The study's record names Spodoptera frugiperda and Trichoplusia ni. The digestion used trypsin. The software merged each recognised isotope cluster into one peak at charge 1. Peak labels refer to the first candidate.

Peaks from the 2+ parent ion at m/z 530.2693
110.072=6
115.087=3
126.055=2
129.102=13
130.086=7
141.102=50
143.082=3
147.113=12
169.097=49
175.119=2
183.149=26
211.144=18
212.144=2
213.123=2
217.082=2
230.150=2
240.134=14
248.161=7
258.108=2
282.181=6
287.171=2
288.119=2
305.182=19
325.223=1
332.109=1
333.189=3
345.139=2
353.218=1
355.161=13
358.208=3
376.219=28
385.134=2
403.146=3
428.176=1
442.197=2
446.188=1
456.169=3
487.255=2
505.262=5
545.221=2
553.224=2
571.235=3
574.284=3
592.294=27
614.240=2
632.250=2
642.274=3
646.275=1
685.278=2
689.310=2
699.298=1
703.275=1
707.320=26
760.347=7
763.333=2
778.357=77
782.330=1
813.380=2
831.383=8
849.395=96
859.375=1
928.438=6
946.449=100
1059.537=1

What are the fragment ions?
115.087 int AA-CO; 129.102 y1-H2O; 130.086 y1-NH3; 141.102 int PA-CO; 143.082 int AA; 147.113 y1; 169.097 int PA; 183.149 a2; 211.144 b2; 217.082 int SE; 230.150 y2-H2O; 240.134 int PAA; 248.161 y2; 258.108 int AAD; 282.181 b3; 287.171 y3-H2O; 288.119 int SEA; 305.182 y3; 325.223 a4; 332.109 int DSE; 345.139 int AADS; 353.218 b4; 355.161 int PAAD; 358.208 y4-H2O; 376.219 y4; 403.146 int ADSE; 487.255 y5-H2O; 505.262 y5; 571.235 int PAADSE; 574.284 y6-H2O; 592.294 y6; 689.310 y7-H2O; 707.320 y7; 760.347 y8-H2O; 778.357 y8; 831.383 y9-H2O; 849.395 y9; 928.438 y10-H2O; 946.449 y10; 1059.537 parent

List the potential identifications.
- LPAADSEAGTK (prob. 99%)

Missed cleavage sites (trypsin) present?
None.